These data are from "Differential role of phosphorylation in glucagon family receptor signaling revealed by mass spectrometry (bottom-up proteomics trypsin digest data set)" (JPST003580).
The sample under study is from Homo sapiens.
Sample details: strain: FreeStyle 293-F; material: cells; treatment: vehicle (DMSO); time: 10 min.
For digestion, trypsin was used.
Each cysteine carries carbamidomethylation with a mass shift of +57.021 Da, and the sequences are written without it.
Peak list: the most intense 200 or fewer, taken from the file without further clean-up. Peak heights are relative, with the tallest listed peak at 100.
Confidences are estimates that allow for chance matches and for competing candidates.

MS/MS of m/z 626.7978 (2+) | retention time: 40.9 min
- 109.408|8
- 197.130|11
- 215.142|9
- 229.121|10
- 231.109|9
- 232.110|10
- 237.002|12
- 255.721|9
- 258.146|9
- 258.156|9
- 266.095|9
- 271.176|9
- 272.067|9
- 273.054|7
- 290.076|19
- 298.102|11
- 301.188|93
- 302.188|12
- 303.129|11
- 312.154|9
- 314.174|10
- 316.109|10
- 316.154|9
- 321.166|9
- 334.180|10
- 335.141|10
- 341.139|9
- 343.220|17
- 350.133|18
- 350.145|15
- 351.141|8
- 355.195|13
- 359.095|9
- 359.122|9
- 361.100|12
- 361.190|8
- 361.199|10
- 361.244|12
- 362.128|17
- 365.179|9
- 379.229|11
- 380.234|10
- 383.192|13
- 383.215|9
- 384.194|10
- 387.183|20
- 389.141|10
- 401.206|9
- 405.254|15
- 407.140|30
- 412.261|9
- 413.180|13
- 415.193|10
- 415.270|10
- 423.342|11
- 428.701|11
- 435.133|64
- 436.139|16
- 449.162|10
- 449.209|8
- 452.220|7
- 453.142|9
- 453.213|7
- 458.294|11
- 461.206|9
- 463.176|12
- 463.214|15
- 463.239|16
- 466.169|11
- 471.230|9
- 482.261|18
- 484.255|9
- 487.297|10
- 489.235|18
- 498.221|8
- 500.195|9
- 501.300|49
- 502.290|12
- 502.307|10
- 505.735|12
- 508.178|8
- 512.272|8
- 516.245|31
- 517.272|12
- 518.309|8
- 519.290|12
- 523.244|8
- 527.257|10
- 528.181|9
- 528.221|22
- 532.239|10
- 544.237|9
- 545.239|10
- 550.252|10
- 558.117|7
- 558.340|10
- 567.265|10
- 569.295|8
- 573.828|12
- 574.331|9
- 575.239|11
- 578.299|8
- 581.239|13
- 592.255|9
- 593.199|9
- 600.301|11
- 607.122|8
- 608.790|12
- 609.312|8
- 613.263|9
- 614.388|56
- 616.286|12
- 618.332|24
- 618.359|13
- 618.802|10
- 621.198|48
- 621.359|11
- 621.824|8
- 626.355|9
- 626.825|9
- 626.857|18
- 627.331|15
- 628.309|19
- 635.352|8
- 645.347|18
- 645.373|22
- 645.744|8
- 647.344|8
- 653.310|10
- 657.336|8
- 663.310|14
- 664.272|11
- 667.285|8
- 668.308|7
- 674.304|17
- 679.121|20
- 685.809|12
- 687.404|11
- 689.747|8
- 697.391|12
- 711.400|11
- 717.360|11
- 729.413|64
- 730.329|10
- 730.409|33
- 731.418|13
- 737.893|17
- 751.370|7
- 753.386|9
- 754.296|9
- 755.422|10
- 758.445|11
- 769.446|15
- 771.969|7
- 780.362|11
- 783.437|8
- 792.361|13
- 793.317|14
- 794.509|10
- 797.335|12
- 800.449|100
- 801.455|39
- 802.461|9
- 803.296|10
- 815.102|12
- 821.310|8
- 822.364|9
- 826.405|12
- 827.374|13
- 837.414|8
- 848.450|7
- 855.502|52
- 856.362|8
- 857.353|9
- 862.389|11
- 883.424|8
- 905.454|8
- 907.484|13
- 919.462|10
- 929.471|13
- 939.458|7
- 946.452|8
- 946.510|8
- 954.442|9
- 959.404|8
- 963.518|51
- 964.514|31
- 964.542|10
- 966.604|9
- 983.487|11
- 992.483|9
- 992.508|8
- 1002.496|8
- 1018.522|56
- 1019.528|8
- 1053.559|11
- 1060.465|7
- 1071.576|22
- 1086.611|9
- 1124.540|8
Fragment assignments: y3 = 301.188 | y5 = 501.300 | y6 = 614.388 | y7 = 729.413 | y8 = 800.449 | y9 = 963.518 | y9^2 = 482.261 | b2 = 290.076 | b3 = 453.142 | y7-H2O = 711.400 | y8-NH3 = 783.437 | b2-H2O = 272.067 | b3-H2O = 435.133 | b5-H2O = 621.198 | b7-H2O = 821.310 | YAD internal = 350.133 | SLPG internal = 355.195 | YADL internal = 463.214 | y3 iso1 = 302.188 | b3-H2O iso1 = 436.139 | y5 iso1 = 502.307 | y8 iso1 = 801.455 | y8 iso2 = 802.461 | y9 iso1 = 964.514
Likeliest peptide: ECYADLSLPGK
Confidence in the match: confident, 99%
PTMs: only the fixed ones | Molecular formula: C54H85N13O19S | Monoisotopic mass: 1251.5805 Da | Backbone bonds with an ion: 6 of 10 | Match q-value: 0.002 | Source protein: Gem-associated protein 4 (GEMIN4, P57678) | Cleavage: one end was not made by the enzyme